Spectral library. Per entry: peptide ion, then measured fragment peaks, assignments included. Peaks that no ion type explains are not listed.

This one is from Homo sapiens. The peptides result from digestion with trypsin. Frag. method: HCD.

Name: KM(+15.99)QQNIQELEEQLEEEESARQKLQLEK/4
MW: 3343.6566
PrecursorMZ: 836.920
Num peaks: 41
129.102 60 y1-H2O
130.086 18 y1-NH3
147.113 29 y1
240.098 23 internal-QE-H2O
241.082 30 internal-EE-H2O
242.149 30 internal-IQ
243.134 39 internal-EL
258.108 67 internal-QE
258.144 15 y2-H2O
259.092 16 internal-EE
323.652 27 b5²⁺
371.192 26 b6-H2O²⁺
380.194 34 b6²⁺
389.241 21 y3
500.236 26 b8-NH3²⁺
508.744 30 b8²⁺
517.301 24 y4
532.258 18 b4
629.274 33 b5-NH3
629.816 15 b10²⁺
630.387 24 y5
646.296 72 b5
729.908 25 y12²⁺
759.381 58 b6
794.419 35 y13²⁺
794.922 43 y13²⁺ isotope
849.946 21 y14-H2O²⁺
858.956 100 y14²⁺
859.444 64 a7
887.453 21 b7
915.498 54 y15²⁺
971.022 35 y16-NH3²⁺
979.531 28 y16²⁺
999.475 17 b8-NH3
1016.504 50 b8
1035.050 19 y17-H2O²⁺
1044.055 55 y17²⁺
1099.573 16 y18-H2O²⁺
1108.582 81 y18²⁺
1165.127 28 y19²⁺
1441.767 16 y12-NH3
Confidence: 0.99